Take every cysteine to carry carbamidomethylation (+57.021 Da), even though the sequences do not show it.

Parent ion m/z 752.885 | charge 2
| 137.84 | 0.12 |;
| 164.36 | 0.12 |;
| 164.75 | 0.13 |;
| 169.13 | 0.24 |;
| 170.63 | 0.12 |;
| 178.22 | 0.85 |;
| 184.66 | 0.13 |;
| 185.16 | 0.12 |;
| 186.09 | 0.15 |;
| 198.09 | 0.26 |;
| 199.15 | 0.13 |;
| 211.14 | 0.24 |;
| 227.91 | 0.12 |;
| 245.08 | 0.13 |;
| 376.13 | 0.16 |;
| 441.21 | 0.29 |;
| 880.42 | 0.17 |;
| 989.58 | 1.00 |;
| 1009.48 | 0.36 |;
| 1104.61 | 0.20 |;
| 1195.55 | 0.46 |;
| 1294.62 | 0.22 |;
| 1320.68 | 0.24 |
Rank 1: LPVWETIVCTMR
Reliability: 90%
Chemical formula: C67H109N17O18S2
Bonds covered: 3 of 11
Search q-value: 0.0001
Source protein: AH receptor-interacting protein (AIP, O00170)
Residues: 70-81
Stretches of unproven order: L1-P2, E5-R12
Peaks accounted for: [(1009.48, "y(8)"), (1195.55, "y(9)"), (1294.62, "y(10)"), (211.14, "b(2)")]

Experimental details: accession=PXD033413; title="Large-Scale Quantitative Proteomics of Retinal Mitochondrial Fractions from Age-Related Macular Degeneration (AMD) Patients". The material is from Homo sapiens. Experimental condition: material: retinal pigment epithelium, organelle-enriched fraction; clinical group: no AMD (Minnesota Grading System stage 1). The proteins were cleaved with trypsin. The spectra were recorded on Orbitrap Fusion Lumos.